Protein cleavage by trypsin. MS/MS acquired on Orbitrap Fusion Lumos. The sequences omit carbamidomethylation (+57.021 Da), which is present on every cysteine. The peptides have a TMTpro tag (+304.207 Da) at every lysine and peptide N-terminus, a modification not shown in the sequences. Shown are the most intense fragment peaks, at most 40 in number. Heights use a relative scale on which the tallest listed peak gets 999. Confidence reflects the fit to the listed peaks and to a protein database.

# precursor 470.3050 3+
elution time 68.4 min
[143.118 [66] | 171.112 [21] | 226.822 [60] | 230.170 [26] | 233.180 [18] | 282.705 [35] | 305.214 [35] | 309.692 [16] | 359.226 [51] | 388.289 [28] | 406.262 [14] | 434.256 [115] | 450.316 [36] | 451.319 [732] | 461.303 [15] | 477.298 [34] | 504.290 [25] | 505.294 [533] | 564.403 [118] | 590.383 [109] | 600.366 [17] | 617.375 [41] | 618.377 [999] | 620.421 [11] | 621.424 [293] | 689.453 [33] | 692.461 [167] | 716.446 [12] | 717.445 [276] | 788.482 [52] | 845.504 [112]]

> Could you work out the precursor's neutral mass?
1407.893 Da, i.e. (m/z − 1.00728) × 3.

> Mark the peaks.
  451.319 y1
  564.403 y2
  282.705 y2(2+)
  621.424 y3
  692.461 y4
  434.256 b1
  505.294 b2
  618.377 b3
  717.445 b4
  788.482 b5
  845.504 b6
  600.366 b3-H2O
  406.262 a1
  477.298 a2
  590.383 a3
  689.453 a4
  143.118 int. VA-CO
  171.112 int. VA
  305.214 tag ion

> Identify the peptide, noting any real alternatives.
{"EALVAGLK": "99%"}

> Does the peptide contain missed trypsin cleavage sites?
No, none.

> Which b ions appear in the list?
b1, b2, b3, b4, b5 and b6.

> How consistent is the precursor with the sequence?
The deviation from the calculated m/z of 470.3055 is -1.0 ppm.

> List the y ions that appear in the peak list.
y1, y2, y3 and y4.